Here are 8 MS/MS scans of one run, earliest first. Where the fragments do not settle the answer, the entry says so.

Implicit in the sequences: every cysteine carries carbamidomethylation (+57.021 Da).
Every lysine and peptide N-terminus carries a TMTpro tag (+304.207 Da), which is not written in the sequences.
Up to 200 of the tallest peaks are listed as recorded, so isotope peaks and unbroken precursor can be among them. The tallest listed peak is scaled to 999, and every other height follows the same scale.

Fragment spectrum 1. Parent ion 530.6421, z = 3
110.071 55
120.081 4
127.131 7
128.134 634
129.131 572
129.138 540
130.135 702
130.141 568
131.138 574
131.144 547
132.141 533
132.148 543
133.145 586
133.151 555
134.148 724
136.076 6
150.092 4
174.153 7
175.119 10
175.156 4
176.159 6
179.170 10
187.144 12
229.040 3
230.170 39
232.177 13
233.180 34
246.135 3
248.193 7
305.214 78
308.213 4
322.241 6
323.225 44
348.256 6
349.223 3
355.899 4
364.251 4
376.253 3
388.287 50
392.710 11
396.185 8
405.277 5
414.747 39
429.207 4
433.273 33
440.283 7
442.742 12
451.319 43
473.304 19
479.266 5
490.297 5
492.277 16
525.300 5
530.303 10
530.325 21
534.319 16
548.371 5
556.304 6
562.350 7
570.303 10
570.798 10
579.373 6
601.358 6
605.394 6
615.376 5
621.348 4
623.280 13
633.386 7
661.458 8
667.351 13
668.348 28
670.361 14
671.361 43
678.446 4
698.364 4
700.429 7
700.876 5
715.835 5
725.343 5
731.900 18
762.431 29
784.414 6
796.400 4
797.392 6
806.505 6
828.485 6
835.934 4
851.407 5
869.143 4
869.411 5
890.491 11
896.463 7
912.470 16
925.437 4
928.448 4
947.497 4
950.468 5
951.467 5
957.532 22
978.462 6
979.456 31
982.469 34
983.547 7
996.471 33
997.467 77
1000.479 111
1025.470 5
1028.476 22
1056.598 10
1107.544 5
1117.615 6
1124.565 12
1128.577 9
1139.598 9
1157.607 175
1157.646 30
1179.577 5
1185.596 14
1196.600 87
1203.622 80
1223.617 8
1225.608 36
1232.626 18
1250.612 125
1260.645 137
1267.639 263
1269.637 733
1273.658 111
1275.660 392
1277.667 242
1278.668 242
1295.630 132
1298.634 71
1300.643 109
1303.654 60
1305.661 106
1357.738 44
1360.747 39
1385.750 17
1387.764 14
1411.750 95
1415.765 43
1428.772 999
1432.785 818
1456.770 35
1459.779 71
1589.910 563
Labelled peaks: no ion series assigned
Shortlist: not identified

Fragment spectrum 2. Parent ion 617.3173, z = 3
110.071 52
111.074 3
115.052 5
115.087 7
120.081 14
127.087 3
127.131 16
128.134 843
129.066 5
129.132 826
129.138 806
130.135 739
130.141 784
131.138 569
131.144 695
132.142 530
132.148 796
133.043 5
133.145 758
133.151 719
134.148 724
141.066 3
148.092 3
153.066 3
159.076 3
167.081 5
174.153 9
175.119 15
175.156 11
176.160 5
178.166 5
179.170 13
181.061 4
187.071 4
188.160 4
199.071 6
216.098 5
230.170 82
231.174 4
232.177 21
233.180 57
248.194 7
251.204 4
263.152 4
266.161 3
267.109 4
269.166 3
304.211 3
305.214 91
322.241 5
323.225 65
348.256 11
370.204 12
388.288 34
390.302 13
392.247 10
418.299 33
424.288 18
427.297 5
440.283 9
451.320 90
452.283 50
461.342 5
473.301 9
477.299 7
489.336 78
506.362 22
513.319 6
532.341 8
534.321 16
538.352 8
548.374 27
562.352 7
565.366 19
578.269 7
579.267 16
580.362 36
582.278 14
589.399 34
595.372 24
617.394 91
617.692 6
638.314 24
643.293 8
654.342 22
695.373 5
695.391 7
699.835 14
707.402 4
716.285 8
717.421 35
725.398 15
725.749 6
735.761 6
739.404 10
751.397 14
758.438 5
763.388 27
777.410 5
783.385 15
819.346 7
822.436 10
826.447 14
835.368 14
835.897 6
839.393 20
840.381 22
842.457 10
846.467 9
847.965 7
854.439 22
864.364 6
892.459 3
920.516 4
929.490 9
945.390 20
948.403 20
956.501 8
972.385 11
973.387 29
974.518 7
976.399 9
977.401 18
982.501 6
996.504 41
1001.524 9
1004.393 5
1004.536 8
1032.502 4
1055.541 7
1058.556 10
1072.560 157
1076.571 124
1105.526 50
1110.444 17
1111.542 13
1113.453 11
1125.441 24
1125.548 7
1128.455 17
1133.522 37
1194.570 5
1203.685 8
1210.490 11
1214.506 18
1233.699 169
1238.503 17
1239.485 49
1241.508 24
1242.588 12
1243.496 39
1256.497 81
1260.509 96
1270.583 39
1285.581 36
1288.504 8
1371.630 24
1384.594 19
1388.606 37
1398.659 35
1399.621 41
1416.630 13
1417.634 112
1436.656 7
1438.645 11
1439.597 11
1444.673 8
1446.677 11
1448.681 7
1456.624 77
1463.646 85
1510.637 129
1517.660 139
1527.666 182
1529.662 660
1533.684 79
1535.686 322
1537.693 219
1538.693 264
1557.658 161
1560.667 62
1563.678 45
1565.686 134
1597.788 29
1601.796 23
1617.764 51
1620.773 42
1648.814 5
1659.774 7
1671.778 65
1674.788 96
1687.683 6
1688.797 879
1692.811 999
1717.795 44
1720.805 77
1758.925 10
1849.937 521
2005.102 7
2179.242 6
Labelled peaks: 110.071 immonium H; 111.074 immonium H isotope; 120.081 immonium F; 127.131 tag reporter; 128.134 tag reporter; 129.132 tag reporter; 129.138 tag reporter; 130.135 tag reporter; 130.141 tag reporter; 131.138 tag reporter; 131.144 tag reporter; 132.142 tag reporter; 132.148 tag reporter; 133.043 immonium C(cam); 133.145 tag reporter; 133.151 tag reporter; 134.148 tag reporter; 305.214 intact tag; 424.288 a1; 451.320 y1; 452.283 b1; 562.352 y2-H2O; 565.366 b2; 580.362 y2; 643.293 y7^2+; 699.835 y8^2+; 717.421 y3; 725.398 b3; 826.447 a4; 854.439 b4; 982.501 b5; 996.504 y5; 1105.526 a6; 1125.548 y6; 1133.522 b6; 1242.588 a7; 1270.583 b7; 1285.581 y7; 1371.630 a8; 1398.659 y8; 1399.621 b8; 1849.937 p
Shortlist: {"FICEQEHEK, carrying a sodium ion in place of a proton (+21.982 Da) at an undetermined site": "40%"}

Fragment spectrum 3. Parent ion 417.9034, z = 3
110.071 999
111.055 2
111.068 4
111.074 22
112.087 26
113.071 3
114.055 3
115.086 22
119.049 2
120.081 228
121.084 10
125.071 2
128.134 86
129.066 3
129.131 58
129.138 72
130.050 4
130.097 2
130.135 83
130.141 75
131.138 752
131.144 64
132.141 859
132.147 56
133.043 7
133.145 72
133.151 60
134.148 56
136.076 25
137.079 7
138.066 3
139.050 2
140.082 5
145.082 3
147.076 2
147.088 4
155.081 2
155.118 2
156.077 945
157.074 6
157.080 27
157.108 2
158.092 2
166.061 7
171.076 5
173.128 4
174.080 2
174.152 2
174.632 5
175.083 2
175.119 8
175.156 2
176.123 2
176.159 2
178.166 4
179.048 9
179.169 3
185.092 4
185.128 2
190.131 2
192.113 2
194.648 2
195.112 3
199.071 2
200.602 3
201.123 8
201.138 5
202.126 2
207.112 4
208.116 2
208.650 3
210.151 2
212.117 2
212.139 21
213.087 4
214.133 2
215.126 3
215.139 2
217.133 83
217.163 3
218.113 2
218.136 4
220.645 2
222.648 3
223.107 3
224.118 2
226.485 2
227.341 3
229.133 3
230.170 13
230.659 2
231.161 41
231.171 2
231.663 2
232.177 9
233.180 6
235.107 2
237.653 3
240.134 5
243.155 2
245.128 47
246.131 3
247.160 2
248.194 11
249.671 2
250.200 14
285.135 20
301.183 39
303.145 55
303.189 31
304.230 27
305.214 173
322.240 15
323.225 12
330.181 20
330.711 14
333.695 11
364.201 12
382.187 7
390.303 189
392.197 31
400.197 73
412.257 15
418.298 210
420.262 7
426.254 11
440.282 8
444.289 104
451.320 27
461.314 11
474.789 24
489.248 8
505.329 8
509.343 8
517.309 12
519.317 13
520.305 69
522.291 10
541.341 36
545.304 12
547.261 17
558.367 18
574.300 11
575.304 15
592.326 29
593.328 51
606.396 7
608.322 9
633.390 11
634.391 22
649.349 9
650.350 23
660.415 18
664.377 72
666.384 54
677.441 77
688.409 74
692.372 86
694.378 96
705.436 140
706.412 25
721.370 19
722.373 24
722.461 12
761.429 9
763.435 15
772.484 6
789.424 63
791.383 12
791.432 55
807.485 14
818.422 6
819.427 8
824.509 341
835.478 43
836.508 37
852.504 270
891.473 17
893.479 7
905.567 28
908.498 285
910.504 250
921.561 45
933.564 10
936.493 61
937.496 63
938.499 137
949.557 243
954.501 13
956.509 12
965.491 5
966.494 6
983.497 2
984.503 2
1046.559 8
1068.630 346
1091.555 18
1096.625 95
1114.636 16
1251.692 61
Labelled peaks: 110.071 immonium H; 111.074 immonium H isotope; 112.087 immonium R-NH3; 120.081 immonium F; 121.084 immonium F isotope; 128.134 tag reporter; 129.131 tag reporter; 129.138 tag reporter; 130.135 tag reporter; 130.141 tag reporter; 131.138 tag reporter; 131.144 tag reporter; 132.141 tag reporter; 132.147 tag reporter; 133.145 tag reporter; 133.151 tag reporter; 134.148 tag reporter; 138.066 y1-H2O; 156.077 y1; 157.080 y1 isotope; 200.602 y3^2+; 217.133 int PF-CO; 218.136 int PF-CO isotope; 231.161 b1^2+; 231.663 b1^2+ isotope; 245.128 int PF; 246.131 int PF isotope; 285.135 y2-H2O; 303.145 y2; 305.214 intact tag; 382.187 y3-H2O; 392.197 int PFF; 400.197 y3; 461.314 b1; 489.248 int PFFP; 541.341 b2-NH3; 547.261 y4; 558.367 b2; 677.441 a3; 688.409 b3-NH3; 705.436 b3; 791.383 y6; 824.509 a4; 835.478 b4-NH3; 852.504 b4; 921.561 a5; 949.557 b5; 1068.630 a6; 1096.625 b6; 1251.692 p
Shortlist: {"RPFFPFH": "98%"}
PTMs: only the fixed ones | Chemical formula: C57[13C]7H87N13[15N]2O11 | Theoretical neutral mass: 1250.6885 Da | Bond coverage: 6 of 6 | Protein match: Alpha-crystallin B chain (Cryab, P23928)

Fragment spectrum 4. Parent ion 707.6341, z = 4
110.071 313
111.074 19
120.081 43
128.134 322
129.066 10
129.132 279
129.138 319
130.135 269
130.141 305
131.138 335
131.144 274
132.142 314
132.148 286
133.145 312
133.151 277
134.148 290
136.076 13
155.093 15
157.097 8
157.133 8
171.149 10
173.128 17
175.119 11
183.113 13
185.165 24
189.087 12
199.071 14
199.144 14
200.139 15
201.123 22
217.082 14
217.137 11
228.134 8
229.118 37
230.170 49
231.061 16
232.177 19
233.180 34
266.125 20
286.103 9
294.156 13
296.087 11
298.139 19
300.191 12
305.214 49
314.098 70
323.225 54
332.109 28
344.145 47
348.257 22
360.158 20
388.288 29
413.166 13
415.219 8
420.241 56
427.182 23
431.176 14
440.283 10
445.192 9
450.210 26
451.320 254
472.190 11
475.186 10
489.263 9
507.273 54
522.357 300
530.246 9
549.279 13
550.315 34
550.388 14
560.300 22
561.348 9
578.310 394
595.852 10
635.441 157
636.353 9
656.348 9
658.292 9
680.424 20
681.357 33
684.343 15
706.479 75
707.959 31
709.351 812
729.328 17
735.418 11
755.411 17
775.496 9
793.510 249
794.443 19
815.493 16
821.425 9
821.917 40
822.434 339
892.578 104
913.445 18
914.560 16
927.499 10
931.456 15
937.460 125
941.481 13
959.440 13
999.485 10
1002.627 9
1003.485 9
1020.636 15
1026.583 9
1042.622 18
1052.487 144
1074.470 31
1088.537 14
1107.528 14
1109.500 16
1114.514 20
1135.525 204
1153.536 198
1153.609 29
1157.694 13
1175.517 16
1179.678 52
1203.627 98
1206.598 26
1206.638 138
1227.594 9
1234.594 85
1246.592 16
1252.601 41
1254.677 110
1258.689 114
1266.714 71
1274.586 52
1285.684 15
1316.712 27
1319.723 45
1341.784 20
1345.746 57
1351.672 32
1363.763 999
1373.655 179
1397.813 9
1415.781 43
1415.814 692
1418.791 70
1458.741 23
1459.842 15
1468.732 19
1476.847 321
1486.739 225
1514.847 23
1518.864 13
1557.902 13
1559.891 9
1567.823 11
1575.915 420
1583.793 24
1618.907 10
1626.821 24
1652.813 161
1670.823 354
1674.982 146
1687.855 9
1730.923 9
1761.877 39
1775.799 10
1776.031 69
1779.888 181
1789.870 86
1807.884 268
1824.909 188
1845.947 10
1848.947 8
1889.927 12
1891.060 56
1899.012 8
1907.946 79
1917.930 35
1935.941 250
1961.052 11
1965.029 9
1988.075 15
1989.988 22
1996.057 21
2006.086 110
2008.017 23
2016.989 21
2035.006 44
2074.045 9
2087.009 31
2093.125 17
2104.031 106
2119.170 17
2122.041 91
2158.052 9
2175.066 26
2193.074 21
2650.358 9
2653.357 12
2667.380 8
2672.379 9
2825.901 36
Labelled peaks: no ion series assigned
Shortlist: no confident match

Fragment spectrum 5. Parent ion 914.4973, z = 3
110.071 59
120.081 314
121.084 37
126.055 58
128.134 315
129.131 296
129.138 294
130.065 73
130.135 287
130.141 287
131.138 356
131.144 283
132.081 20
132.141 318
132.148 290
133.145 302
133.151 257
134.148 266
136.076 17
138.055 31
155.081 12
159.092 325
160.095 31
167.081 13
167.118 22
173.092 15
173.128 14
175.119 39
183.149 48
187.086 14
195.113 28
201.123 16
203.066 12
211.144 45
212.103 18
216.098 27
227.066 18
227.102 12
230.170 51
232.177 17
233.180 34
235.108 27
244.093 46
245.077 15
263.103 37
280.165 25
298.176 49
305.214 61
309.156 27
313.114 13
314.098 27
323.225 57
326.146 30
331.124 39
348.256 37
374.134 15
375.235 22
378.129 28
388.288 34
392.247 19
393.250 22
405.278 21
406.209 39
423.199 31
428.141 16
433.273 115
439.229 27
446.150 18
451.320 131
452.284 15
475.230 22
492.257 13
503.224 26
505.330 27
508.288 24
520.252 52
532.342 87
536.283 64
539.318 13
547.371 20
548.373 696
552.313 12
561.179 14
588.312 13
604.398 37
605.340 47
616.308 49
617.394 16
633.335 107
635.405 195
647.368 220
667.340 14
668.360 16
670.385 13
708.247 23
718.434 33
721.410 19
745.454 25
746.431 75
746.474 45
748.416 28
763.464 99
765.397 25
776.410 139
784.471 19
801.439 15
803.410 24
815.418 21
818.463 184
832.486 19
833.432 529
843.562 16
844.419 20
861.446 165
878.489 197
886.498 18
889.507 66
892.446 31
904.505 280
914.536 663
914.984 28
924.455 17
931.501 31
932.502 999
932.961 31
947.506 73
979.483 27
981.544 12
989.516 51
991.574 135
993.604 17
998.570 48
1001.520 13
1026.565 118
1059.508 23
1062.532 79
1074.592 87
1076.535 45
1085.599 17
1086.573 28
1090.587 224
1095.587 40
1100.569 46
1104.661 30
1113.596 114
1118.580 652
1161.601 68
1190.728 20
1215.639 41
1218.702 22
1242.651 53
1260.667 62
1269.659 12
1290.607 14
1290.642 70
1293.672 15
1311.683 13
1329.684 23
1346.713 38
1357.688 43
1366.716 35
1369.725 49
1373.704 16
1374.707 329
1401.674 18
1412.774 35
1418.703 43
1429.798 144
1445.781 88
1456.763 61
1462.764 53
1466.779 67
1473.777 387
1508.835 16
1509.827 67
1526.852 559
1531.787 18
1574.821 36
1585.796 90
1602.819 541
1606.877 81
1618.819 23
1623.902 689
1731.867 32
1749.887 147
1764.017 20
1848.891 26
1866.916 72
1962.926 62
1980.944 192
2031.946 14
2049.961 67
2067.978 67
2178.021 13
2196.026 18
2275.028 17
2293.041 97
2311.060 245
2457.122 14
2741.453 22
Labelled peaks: 128.134 tag reporter; 129.131 tag reporter; 129.138 tag reporter; 130.135 tag reporter; 130.141 tag reporter; 131.138 tag reporter; 131.144 tag reporter; 132.141 tag reporter; 132.148 tag reporter; 133.145 tag reporter; 133.151 tag reporter; 134.148 tag reporter; 159.092 immonium W; 160.095 immonium W isotope; 167.118 int PP-CO; 195.113 int PP; 212.103 int PN; 216.098 int QS; 227.066 int DE-H2O; 244.093 int N[Deamidated]Q; 245.077 int DE; 305.214 intact tag; 309.156 int PPN; 313.114 int N[Deamidated]QS-H2O; 326.146 int PNN; 331.124 int N[Deamidated]QS; 405.278 a1; 406.209 int PPPN; 423.199 int PPNN; 433.273 b1; 439.229 int PNNL; 451.320 y1; 520.252 int PPPNN; 532.342 b2; 536.283 int PPNNL; 548.373 y2; 552.313 int PNNLL; 617.394 y3-H2O; 633.335 int PPPNNL; 635.405 y3; 647.368 b3; 667.340 int PNNLLN[Deamidated]; 745.454 y4-H2O; 746.431 y4-NH3; 748.416 a4; 763.464 y4; 776.410 b4; 815.418 b5-H2O; 833.432 b5; 878.489 y5; 904.505 a6; 932.502 b6; 991.574 y6; 1090.587 a7; 1100.569 b7-H2O; 1104.661 y7; 1118.580 b7; 1215.639 b8; 1218.702 y8; 1412.774 y10-NH3; 1429.798 y10; 1508.835 y11-H2O; 1509.827 y11-NH3; 1526.852 y11; 1606.877 y12-NH3; 1623.902 y12
Shortlist: {"QVDEGVWPPPNNLLN[Deamidated]QSPK": "99%"}
PTMs: deamidation on N15 | Chemical formula: C111[13C]14H195N27[15N]4O37 | Theoretical neutral mass: 2740.4681 Da | Bond coverage: 17 of 18 | Protein match: SRC kinase signaling inhibitor 1 (Srcin1, Q9QXY2)

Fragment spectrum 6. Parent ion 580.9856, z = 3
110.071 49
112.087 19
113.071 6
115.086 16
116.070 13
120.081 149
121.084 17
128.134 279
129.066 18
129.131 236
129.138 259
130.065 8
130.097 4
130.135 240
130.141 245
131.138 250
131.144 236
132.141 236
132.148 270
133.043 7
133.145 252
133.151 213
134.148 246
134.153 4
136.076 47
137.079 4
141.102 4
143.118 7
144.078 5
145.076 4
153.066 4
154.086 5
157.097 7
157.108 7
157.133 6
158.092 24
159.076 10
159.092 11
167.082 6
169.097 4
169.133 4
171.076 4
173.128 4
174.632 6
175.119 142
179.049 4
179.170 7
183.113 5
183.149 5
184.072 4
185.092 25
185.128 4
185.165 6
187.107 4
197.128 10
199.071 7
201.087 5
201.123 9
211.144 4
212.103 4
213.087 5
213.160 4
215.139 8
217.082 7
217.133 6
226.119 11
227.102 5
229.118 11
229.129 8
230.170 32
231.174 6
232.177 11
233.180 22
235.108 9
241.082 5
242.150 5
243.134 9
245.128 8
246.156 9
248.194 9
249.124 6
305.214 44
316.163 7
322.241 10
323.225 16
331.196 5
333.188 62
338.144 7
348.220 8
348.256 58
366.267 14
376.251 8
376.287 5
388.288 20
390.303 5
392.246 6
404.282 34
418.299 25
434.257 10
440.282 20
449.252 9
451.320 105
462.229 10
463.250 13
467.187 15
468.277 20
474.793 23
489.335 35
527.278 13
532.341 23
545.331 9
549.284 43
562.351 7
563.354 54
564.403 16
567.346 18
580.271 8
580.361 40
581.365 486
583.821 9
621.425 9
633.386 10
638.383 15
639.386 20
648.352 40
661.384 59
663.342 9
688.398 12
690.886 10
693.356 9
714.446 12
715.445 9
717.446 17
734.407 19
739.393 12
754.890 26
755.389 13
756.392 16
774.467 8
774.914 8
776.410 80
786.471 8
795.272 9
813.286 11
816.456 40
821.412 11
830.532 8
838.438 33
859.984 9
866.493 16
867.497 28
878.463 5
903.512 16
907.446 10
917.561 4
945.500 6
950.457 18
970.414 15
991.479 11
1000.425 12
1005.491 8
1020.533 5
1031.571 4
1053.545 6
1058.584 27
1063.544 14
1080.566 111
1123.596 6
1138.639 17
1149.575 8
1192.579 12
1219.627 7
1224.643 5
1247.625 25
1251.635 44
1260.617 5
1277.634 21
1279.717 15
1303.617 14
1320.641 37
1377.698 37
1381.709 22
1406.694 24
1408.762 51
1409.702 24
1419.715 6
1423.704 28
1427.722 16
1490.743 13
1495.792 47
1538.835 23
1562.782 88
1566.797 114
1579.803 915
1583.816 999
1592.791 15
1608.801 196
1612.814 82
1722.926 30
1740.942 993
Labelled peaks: 112.087 immonium R-NH3; 128.134 tag reporter; 129.131 tag reporter; 129.138 tag reporter; 130.135 tag reporter; 130.141 tag reporter; 131.138 tag reporter; 131.144 tag reporter; 132.141 tag reporter; 132.148 tag reporter; 133.145 tag reporter; 133.151 tag reporter; 134.148 tag reporter; 134.153 tag reporter; 157.108 y1-H2O; 158.092 y1-NH3; 175.119 y1; 229.129 y2-NH3; 246.156 y2; 305.214 intact tag; 316.163 y3-NH3; 333.188 y3; 376.287 a1; 404.282 b1; 462.229 y4; 532.341 b2; 633.386 a3; 661.384 b3; 688.398 y6; 774.467 b4; 816.456 y7; 950.457 y8-NH3; 1053.545 b6; 1063.544 y9-NH3; 1080.566 y9; 1192.579 y10-NH3; 1279.717 b8; 1320.641 y11-NH3; 1408.762 b9; 1495.792 b10; 1740.942 p
Shortlist: {"VQELEQLIESAR plus a sodium ion in place of a proton (+21.982 Da), site not determined": "40%"}

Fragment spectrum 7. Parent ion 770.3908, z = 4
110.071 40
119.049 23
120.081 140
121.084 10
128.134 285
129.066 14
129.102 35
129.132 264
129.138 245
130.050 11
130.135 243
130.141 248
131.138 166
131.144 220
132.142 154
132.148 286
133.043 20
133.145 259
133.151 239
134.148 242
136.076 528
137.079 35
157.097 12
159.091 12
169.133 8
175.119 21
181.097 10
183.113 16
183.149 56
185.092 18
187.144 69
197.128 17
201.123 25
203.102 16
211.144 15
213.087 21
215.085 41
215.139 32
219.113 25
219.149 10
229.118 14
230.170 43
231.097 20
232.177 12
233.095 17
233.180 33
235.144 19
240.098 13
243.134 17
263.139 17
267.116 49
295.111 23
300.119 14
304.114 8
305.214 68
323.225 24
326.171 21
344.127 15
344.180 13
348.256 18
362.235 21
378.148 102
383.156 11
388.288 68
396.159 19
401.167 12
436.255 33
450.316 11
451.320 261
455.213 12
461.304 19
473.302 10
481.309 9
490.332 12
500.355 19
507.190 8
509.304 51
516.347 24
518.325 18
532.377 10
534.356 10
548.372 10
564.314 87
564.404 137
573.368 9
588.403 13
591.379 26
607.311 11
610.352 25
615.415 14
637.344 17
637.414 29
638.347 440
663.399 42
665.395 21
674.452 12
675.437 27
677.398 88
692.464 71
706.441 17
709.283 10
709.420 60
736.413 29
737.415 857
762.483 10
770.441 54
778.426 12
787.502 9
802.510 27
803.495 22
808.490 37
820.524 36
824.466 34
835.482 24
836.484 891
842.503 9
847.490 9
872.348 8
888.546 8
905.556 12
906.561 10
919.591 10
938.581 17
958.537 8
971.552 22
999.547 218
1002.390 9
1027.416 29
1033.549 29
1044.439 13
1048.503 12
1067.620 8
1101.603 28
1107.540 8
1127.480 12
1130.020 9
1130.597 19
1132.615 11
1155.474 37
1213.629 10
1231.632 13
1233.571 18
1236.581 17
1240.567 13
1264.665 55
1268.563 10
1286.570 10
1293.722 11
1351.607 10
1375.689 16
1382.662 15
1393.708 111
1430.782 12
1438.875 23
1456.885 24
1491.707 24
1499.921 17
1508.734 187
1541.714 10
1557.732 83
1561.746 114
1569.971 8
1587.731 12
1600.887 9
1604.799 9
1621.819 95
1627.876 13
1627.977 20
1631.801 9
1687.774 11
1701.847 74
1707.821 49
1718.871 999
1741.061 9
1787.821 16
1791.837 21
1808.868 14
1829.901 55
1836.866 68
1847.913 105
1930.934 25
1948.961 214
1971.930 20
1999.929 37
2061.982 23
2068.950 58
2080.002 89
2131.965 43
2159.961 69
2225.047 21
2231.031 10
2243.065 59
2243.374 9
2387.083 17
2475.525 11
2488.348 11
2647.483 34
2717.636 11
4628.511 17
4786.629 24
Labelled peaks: 120.081 immonium F; 121.084 immonium F isotope; 128.134 tag reporter; 129.132 tag reporter; 129.138 tag reporter; 130.135 tag reporter; 130.141 tag reporter; 131.138 tag reporter; 131.144 tag reporter; 132.142 tag reporter; 132.148 tag reporter; 133.043 immonium C(cam); 133.145 tag reporter; 133.151 tag reporter; 134.148 tag reporter; 136.076 immonium Y; 137.079 immonium Y isotope; 183.149 int PI-CO; 201.123 int EV-CO; 203.102 int TE-CO; 211.144 int PI; 213.087 int TE-H2O; 215.085 int MT-H2O; 229.118 int EV; 231.097 int TE; 233.095 int MT; 235.144 int VY-CO; 263.139 int VY; 267.116 int YM-CO; 295.111 int YM; 305.214 intact tag; 362.235 b1; 378.148 int YMT-H2O; 396.159 int YMT; 451.320 y1; 481.309 a2; 509.304 b2; 564.404 y2; 610.352 a3; 638.347 b3; 674.452 y3-H2O; 675.437 y3-NH3; 692.464 y3; 709.420 a4; 737.415 b4; 802.510 y4-H2O; 803.495 y4-NH3; 808.490 a5; 820.524 y4; 836.484 b5; 919.591 y5; 971.552 a6; 999.547 b6; 1130.597 b7; 1213.629 b8-H2O; 1231.632 b8; 1491.707 y9-NH3; 1508.734 y9; 1604.799 y10-NH3; 1621.819 y10; 1701.847 y11-NH3; 1707.821 b12; 1718.871 y11; 1808.868 a13; 1829.901 y12-H2O; 1836.866 b13; 1847.913 y12; 1930.934 y13-H2O; 1948.961 y13; 1971.930 a14; 1999.929 b14; 2061.982 y14-H2O; 2080.002 y14; 2131.965 a15; 2159.961 b15; 2225.047 y15-H2O; 2243.065 y15; 2387.083 b17
Shortlist: {"GFEVVYMTEPIDEYCVQQLK with a sodium ion in place of a proton (+21.982 Da) (unlocalised)": "90%"}

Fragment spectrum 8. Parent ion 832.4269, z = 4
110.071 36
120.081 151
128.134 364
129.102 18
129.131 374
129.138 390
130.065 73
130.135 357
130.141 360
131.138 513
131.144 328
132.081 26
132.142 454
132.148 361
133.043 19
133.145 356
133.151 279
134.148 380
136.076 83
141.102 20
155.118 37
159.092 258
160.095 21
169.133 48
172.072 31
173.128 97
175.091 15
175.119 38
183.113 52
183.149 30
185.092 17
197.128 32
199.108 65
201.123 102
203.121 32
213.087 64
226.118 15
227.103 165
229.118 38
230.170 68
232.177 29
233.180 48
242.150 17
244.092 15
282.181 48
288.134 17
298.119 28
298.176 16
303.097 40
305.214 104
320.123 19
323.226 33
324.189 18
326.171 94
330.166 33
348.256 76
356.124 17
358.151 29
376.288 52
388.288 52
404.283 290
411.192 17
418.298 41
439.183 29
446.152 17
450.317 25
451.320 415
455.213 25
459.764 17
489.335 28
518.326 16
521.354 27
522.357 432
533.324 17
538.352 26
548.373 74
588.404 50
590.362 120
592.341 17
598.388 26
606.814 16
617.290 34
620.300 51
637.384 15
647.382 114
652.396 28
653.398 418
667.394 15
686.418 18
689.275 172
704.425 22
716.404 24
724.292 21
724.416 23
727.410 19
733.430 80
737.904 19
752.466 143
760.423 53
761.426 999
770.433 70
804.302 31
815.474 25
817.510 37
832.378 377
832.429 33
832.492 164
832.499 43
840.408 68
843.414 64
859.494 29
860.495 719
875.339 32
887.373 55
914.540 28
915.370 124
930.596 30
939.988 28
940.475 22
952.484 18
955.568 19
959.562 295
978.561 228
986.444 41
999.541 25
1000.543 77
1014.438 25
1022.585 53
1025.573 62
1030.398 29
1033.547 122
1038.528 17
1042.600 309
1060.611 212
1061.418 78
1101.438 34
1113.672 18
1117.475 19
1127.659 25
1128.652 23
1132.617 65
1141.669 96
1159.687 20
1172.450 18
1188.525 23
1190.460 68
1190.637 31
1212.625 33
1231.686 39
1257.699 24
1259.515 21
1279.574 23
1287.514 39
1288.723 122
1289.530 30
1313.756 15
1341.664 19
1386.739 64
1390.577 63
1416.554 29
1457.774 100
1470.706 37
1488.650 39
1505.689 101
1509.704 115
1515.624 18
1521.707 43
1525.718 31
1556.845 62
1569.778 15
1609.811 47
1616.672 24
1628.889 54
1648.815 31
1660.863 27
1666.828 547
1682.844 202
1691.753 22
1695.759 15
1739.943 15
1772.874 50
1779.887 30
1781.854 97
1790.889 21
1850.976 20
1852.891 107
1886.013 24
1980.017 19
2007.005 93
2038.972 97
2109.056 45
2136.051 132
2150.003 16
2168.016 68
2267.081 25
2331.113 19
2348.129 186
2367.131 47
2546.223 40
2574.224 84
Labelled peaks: 128.134 tag reporter; 129.131 tag reporter; 129.138 tag reporter; 130.135 tag reporter; 130.141 tag reporter; 131.138 tag reporter; 131.144 tag reporter; 132.142 tag reporter; 132.148 tag reporter; 133.145 tag reporter; 133.151 tag reporter; 134.148 tag reporter; 159.092 immonium W; 160.095 immonium W isotope; 169.133 int PV-CO; 172.072 int GN; 173.128 int VT-CO; 183.113 int VT-H2O; 185.092 int DP-CO; 197.128 int PV; 199.108 int EP-CO; 201.123 int VT; 213.087 int DP; 227.103 int EP; 229.118 int VE; 305.214 intact tag; 326.171 int PVE; 330.166 int TVE; 358.151 int WGN; 376.288 a1; 404.283 b1; 439.183 int EPDP; 451.320 y1; 455.213 int PVEE; 522.357 y2; 590.362 b2; 606.814 y8^2+; 647.382 b3; 653.398 y3; 733.430 a4; 752.466 y4; 761.426 b4; 832.429 p^4+; 832.499 a5; 860.495 b5; 959.562 b6; 1000.543 y6; 1042.600 b7-H2O; 1060.611 b7; 1141.669 b8-H2O; 1159.687 b8; 1212.625 y8; 1288.723 b9; 1341.664 y9; 1457.774 b10-NH3; 1470.706 y10; 1569.778 y11; 1648.815 y12-H2O; 1660.863 b12; 1666.828 y12; 1781.854 y13; 1852.891 y14; 2038.972 y15; 2150.003 y16-H2O; 2168.016 y16; 2267.081 y17
Shortlist: {"VWGNVVTVEWADPVEEPDPEVMAK with a sodium ion in place of a proton (+21.982 Da) (unlocalised)": "90%"}

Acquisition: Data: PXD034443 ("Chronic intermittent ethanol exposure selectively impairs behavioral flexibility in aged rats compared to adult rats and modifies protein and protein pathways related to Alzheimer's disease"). Sample source (organism): Rattus norvegicus. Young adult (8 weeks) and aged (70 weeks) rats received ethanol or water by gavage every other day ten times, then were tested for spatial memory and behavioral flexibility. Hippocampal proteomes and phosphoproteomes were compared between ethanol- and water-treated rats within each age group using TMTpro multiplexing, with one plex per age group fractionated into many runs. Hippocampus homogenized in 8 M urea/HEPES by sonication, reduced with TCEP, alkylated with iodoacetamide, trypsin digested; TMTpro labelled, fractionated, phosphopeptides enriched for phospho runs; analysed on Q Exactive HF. Sample conditions: material: hippocampus; time: aged (70 weeks old at start); tmt mix: ethanol gavage and water gavage rats; fraction: 23. Protease: trypsin. The instrument was Q Exactive HF.